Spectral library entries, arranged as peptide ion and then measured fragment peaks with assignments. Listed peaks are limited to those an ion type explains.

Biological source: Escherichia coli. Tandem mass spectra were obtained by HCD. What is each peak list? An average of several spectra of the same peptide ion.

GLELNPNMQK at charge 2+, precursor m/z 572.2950
- 102.055,158 <imm(E)>
- 129.102,445 <y1-H2O>
- 130.086,148 <y1-NH3>
- 143.118,999 <a2>
- 147.113,347 <y1>
- 171.112,748 <b2>
- 300.155,330 <b3>
- 617.307,919 <y5>
- 731.348,333 <y6>
- 844.436,301 <y7>
- 973.478,181 <y8>
Reliability: almost certain, 99%